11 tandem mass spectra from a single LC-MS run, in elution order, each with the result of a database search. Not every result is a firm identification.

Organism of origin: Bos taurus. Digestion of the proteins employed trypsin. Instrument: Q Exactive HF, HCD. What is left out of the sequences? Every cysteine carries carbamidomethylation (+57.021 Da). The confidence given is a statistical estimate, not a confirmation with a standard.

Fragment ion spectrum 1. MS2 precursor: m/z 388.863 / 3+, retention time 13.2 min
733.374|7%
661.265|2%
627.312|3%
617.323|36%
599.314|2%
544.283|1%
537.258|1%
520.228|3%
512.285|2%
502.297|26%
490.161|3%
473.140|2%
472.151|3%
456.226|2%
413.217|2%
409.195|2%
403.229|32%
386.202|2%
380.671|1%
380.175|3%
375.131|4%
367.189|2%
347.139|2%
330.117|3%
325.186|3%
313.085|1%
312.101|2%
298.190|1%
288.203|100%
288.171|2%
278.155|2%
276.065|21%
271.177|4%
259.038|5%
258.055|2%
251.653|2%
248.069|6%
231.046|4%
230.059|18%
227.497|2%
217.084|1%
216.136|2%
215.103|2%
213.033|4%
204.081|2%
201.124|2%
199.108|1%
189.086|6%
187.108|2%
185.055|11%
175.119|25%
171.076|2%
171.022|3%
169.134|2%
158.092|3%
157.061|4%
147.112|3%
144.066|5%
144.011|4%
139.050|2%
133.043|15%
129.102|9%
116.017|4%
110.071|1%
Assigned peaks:
129.102,y1-H2O+
733.374,y6+
189.086,a2+
147.112,y1+
520.228,y4-NH3+
409.195,y3+
278.155,y2+
367.189,y6++
217.084,b2+
537.258,y4+
Possible peptides:
- DTSKPVQMMK, probability 0.90
PTMs: none
Explained intensity: 8%
Measured neutral mass: 1163.567 Da
Order not fixed by the main ion series: D1-T2, S3-K4, P5-V6

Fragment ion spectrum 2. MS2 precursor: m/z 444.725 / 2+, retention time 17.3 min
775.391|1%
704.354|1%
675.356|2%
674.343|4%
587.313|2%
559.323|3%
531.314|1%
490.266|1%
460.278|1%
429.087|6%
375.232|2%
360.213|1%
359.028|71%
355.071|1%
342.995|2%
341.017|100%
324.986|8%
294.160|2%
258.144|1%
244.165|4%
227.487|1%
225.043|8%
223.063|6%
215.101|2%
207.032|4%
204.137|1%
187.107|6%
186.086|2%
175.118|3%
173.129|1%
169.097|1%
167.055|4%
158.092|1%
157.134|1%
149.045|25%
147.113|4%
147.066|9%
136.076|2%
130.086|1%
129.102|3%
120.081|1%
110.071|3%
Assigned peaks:
187.107,a2+
674.343,y6+
175.118,y1+
587.313,y5+
375.232,y3+
215.101,b2+
294.160,y5++
158.092,y1-NH3+
490.266,y4+
Possible peptides:
- DVSPDSLR, probability 0.90
PTMs: none
Explained intensity: 7%
Measured neutral mass: 887.435 Da
Order not fixed by the main ion series: D1-V2, S6-L7

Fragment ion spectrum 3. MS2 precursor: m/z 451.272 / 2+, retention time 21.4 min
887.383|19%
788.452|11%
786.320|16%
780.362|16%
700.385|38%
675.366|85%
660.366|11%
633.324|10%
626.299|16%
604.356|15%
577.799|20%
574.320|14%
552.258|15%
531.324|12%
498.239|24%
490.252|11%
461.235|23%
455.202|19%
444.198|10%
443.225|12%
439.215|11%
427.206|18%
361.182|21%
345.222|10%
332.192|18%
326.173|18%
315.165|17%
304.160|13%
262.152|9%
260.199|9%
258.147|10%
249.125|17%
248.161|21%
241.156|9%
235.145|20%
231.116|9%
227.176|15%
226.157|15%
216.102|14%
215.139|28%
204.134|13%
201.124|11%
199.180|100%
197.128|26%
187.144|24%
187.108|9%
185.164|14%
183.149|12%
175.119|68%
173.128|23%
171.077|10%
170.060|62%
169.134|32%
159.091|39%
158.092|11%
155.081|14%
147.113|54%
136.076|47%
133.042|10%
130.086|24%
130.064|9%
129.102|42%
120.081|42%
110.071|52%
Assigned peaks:
199.180,a2+
675.366,y6+
147.113,y1+
129.102,y1-H2O+
130.086,y1-NH3+
461.235,y4+
332.192,y3+
315.165,y3-NH3+
227.176,b2+
574.320,y5+
204.134,y2+
443.225,y4-H2O+
788.452,y7+
187.108,y2-NH3+
Possible peptides:
- LITLEQGK, probability 0.99
PTMs: none
Explained intensity: 30%
Measured neutral mass: 900.529 Da
Order not fixed by the main ion series: none
Probable co-eluting peptide: WEFTCQHGER/3 at m/z 450.53, with y1+ 175.119, y2+ 304.160, y3+ 361.182, y4+ 498.239, y5+ 626.299, y7+ 887.383

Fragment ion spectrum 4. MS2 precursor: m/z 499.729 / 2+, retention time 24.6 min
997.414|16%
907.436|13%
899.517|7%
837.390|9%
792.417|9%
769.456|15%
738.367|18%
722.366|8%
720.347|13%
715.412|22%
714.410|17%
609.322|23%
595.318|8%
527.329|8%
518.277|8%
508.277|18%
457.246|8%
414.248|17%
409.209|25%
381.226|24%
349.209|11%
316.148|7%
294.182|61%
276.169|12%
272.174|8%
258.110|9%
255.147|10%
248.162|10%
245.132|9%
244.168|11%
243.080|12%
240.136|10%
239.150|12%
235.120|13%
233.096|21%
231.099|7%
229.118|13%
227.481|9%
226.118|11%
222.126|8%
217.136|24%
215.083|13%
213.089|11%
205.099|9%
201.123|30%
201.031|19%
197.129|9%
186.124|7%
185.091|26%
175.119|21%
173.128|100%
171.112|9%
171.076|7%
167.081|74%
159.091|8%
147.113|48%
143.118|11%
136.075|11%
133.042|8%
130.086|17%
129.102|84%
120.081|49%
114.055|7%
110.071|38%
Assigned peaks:
129.102,y1-H2O+
294.182,y2+
120.081,F immonium
147.113,y1+
409.209,y3+
609.322,y5+
233.096,a2+
738.367,y6+
508.277,y4+
130.086,y1-NH3+
243.080,b2-H2O+
276.169,y2-H2O+
316.148,int. TVD
Possible peptides:
- EMETVDFK, probability 0.99
PTMs: none
Explained intensity: 33%
Measured neutral mass: 997.443 Da
Order not fixed by the main ion series: E1-M2

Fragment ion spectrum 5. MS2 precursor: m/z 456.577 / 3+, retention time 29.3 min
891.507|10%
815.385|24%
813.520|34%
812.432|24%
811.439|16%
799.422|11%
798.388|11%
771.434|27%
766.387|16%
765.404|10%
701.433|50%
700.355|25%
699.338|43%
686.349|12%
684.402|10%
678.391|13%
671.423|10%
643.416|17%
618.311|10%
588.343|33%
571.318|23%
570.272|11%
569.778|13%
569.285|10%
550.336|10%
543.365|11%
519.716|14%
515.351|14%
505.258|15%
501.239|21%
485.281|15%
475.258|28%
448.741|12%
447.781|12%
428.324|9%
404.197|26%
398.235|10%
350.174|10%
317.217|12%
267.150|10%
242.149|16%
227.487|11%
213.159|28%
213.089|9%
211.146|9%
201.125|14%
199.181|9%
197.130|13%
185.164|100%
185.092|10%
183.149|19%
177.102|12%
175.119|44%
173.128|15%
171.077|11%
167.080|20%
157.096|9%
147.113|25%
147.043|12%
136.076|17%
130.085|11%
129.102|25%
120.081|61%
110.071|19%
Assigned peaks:
185.164,a2+
120.081,F immonium
213.159,b2+
404.197,y3+
129.102,y1-H2O+
147.113,y1+
766.387,y6+
505.258,y8-H2O++
569.778,y9-NH3++
130.085,y1-NH3+
569.285,y9-H2O++
Possible peptides:
- VLQNFSFKPCK, probability 0.90
PTMs: only the fixed ones
Explained intensity: 27%
Measured neutral mass: 1366.709 Da
Order not fixed by the main ion series: V1-L2, Q3-F5, S6-K8, P9-C10

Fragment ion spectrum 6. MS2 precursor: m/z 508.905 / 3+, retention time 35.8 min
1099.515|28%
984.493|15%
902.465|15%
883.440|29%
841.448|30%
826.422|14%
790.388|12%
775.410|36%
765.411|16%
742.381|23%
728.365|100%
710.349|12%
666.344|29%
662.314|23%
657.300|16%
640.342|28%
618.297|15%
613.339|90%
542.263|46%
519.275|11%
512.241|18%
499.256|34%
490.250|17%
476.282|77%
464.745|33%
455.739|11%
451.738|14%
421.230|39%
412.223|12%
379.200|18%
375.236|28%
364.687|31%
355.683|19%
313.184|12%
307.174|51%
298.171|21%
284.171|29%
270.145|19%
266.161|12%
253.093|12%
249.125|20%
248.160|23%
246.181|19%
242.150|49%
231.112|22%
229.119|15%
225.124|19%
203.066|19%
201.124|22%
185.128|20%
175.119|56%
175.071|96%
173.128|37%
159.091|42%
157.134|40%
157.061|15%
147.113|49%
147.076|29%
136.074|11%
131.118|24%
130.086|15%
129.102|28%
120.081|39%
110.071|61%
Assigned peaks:
175.071,a2+
110.071,H immonium
147.113,y1+
120.081,F immonium
666.344,y6+
129.102,y1-H2O+
246.181,y2+
203.066,b2+
765.411,y7+
902.465,y8+
618.297,y11++
130.086,y1-NH3+
451.738,y8++
519.275,y5+
Possible peptides:
- DSSGFEHVFSGEVK, probability 0.99
PTMs: none
Explained intensity: 23%
Measured neutral mass: 1523.693 Da
Order not fixed by the main ion series: D1-S2, G4-E6, S10-E12
Probable co-eluting peptide: LQALDTGWNELHK/3 at m/z 508.93, with b2+ 242.150, y2+ 284.171, b3+ 313.184, y5+ 640.342, y6+ 826.422, y7+ 883.440, y9+ 1099.515

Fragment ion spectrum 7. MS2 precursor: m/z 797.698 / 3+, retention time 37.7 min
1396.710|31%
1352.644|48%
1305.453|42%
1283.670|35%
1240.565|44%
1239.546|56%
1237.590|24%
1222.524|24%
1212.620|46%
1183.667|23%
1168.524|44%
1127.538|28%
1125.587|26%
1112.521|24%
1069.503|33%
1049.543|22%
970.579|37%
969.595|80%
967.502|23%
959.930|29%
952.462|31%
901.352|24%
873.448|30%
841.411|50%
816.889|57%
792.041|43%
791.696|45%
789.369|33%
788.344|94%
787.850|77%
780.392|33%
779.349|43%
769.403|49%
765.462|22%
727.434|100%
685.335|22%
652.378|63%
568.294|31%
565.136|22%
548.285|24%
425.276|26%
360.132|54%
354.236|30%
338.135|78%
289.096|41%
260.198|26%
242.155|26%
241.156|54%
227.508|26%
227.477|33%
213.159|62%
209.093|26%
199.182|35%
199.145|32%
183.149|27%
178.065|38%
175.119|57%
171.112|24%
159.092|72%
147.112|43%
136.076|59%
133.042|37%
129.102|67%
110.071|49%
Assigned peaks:
727.434,y6+
338.135,b3-NH3+
129.102,y1-H2O+
816.889,y14++
791.696,precursor-H2O+++
147.112,y1+
1305.453,b10-H2O+
133.042,C(cam) immonium
260.198,y2+
209.093,b2-NH3+
1183.667,y11+
Possible peptides:
- QPEMCLCCEDVGGKPELQLK, probability 0.90
PTMs: only the fixed ones
Explained intensity: 21%
Measured neutral mass: 2390.072 Da
Order not fixed by the main ion series: Q1-L6, C7-E9, D10-K14, P15-Q18

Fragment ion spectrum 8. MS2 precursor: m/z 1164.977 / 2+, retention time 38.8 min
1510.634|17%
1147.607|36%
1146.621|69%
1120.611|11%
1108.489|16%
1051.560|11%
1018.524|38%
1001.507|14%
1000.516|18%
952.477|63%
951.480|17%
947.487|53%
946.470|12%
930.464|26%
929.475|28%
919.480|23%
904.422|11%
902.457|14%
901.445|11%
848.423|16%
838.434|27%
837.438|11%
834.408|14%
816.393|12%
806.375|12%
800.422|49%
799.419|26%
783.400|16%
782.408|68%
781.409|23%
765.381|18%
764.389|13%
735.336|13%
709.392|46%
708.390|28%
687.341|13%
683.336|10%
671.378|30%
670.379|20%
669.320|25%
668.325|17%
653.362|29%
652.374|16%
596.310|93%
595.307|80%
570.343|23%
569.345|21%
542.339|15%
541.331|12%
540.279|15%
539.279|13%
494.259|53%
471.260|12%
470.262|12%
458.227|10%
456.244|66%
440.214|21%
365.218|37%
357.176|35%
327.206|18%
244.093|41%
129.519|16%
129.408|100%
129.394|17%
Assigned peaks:
1510.634,y13+
1108.489,y10+
Possible peptides:
- CVDGQCVCLEGFTGPDCAQR, probability 0.60
Measured neutral mass: 2327.939 Da

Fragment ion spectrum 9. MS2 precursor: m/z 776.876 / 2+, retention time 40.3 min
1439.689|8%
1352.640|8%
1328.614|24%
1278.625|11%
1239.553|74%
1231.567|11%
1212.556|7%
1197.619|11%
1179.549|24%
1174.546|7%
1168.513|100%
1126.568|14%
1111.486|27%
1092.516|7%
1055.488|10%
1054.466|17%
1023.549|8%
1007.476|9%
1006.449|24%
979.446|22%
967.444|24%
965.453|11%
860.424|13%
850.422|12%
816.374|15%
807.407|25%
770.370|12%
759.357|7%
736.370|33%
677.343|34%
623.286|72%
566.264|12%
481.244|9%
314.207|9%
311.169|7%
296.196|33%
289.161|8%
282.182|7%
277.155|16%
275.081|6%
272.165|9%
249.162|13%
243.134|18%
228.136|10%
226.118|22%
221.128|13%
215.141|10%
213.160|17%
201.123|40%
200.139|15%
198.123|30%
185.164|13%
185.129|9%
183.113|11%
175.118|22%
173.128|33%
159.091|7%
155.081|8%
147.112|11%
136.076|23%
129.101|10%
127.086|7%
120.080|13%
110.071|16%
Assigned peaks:
1168.513,y13+
1239.553,y14+
623.286,y7+
201.123,b2+
296.196,b3-H2O+
173.128,a2+
736.370,y8+
1111.486,y12+
807.407,y9+
967.444,y10+
136.076,Y immonium
175.118,y1+
1054.466,y11+
566.264,y6+
183.113,b2-H2O+
314.207,b3+
185.129,int. IA
1352.640,y15+
289.161,y3+
Possible peptides:
- ISIAGGSCAIGGGYGGR, probability 0.99
PTMs: only the fixed ones
Explained intensity: 50%
Measured neutral mass: 1551.737 Da
Order not fixed by the main ion series: I1-S2, G12-Y14

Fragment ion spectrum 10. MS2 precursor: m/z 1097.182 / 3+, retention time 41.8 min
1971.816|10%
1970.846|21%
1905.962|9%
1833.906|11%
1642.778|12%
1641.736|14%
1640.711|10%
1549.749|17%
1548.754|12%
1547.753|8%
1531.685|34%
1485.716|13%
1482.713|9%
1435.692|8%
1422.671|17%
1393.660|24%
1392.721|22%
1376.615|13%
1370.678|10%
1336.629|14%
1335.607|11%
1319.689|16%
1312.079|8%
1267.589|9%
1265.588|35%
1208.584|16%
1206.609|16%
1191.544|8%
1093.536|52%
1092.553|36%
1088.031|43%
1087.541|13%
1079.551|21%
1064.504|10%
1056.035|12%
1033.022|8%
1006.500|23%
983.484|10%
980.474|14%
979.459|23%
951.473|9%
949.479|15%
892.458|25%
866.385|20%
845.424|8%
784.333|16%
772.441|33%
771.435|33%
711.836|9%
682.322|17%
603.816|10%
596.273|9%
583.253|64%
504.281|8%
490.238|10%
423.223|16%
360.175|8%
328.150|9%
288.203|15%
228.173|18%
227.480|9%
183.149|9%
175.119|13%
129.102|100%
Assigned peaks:
129.102,y1-H2O+
583.253,y4+
1093.536,b10+
1265.588,y12+
1531.685,y29++
892.458,y7+
1393.660,y13+
1006.500,y9+
1970.846,y19+
228.173,b2+
682.322,y5+
1319.689,b12+
1208.584,y11+
1206.609,b11+
423.223,y3+
949.479,y8+
1376.615,y13-NH3+
603.816,b11++
1640.711,y15+
596.273,y11-NH3++
328.150,int. PTE
1191.544,y11-NH3+
Possible peptides:
- VKPTELCAGHLIGGTDSCQGDSGGPLVCFEK, probability 0.90
PTMs: only the fixed ones
Explained intensity: 48%
Measured neutral mass: 3288.524 Da
Order not fixed by the main ion series: V1-K2, P3-H10, G13-D16, S17-C18, D21-S22, P25-L26, F29-K31

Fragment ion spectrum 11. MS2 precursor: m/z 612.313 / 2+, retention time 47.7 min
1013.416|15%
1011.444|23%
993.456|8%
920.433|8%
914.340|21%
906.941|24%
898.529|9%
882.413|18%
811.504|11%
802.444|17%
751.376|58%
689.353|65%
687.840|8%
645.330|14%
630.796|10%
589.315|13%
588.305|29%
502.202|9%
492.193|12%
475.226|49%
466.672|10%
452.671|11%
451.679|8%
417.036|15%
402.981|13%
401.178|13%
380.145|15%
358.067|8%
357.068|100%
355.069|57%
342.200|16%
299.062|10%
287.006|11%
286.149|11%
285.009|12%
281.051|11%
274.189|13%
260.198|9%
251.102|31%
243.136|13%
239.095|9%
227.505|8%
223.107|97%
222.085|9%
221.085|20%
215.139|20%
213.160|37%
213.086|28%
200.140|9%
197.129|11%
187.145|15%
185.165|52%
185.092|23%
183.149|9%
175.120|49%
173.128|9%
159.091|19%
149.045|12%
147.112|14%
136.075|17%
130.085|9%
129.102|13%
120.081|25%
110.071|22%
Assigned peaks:
751.376,y6+
185.165,a2+
213.160,b2+
120.081,F immonium
1011.444,y8+
882.413,y7+
342.200,b3+
147.112,y1+
129.102,y1-H2O+
130.085,y1-NH3+
260.198,y2+
993.456,y8-H2O+
Possible peptides:
- VLEMPSCFLK, probability 0.99
PTMs: only the fixed ones
Explained intensity: 21%
Measured neutral mass: 1222.611 Da
Order not fixed by the main ion series: V1-L2, P5-F8